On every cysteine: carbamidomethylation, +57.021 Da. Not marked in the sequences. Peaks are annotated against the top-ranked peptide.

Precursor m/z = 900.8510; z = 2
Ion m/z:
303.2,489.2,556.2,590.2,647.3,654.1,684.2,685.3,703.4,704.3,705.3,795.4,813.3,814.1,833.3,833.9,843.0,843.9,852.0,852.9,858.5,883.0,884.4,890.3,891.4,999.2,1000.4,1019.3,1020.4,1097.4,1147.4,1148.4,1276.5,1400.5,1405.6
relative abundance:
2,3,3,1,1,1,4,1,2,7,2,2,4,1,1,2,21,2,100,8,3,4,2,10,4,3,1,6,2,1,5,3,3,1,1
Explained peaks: 489.2 -> y5, 590.2 -> y6, 647.3 -> y7, 704.3 -> y8, 890.3 -> y10, 1019.3 -> y11, 1147.4 -> y13, 1276.5 -> y14, 654.1 -> b5, 1097.4 -> b10, 556.2 -> b5-H3PO4, 684.2 -> b7-H3PO4, 813.3 -> b8-H3PO4, 1400.5 -> b15-H3PO4, 852.0 -> precursor-H3PO4^2, 685.3 -> b7-H3PO4 iso1, 705.3 -> y8 iso1, 814.1 -> b8-H3PO4 iso1, 891.4 -> y10 iso1, 1020.4 -> y11 iso1, 1148.4 -> y13 iso1
Sequence: LS(ph)DEEGAEGEGGTGEAGR, probability 99%
Modified residues: phosphorylation on S2 | Molecular formula: C66H106N21O36P | Theoretical neutral mass: 1799.6847 Da | Bond coverage: 8 of 17 | Taxon: Mus musculus | Neutral mass: 1799.687 Da | Residues whose order the peaks leave open: L1-E4, G6-A7, G9-E10, G14-R18

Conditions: The sample analysed here came from Mus musculus. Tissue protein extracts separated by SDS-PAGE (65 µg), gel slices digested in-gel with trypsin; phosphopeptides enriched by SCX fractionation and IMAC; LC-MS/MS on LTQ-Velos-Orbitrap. Conditions of this sample: run type: fraction series; material: testis; extract: phosphopeptides, SCX-IMAC enrichment; fraction: 4. The sample was digested using trypsin. Fragmentation type: CID. Fragment tolerance: 0.5 m/z.